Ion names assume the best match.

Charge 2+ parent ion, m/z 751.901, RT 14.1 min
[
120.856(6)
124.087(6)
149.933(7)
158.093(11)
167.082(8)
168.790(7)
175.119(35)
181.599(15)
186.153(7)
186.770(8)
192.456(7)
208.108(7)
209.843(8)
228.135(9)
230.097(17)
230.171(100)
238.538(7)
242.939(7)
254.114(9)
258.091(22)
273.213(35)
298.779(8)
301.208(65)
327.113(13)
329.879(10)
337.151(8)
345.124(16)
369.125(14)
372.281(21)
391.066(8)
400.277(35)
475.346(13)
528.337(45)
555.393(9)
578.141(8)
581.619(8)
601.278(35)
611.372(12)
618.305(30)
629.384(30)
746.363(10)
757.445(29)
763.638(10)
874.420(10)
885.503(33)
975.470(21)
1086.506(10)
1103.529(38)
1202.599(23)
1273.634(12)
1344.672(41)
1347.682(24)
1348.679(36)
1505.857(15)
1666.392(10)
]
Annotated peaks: 230.171 [intact tag] | 301.208 [b1] | 528.337 [b3] | 1103.529 [y9] | 273.213 [a1] | 175.119 [y1] | 400.277 [b2] | 601.278 [y5-NH3] | 885.503 [b6] | 629.384 [b4] | 618.305 [y5] | 757.445 [b5] | 1202.599 [y10] | 258.091 [internal PC[Carbamidomethyl]] | 372.281 [a2] | 975.470 [y8] | 230.097 [internal PC[Carbamidomethyl]-CO] | 345.124 [internal PC[Carbamidomethyl]S] | 327.113 [internal PC[Carbamidomethyl]S-H2O] | 611.372 [b4-H2O] | 158.093 [y1-NH3] | 746.363 [y6] | 1086.506 [y9-NH3] | 874.420 [y7] | 228.135 [internal VQ]
First choice: [TMT6plex]-AVQTQQPC[Carbamidomethyl]SVR
Probability: 99%
Elemental formula: C59[13C]4H108N19[15N]O20S
Theoretical neutral mass: 1501.7874 Da
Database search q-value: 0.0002
Observed mass: 1501.787 Da
Stretches of unproven order: P7-V10

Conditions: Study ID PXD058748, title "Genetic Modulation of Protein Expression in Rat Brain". The sample was taken from Rattus norvegicus. The sample: material: whole brain. Proteins were digested with trypsin. Setup: Orbitrap Fusion, HCD.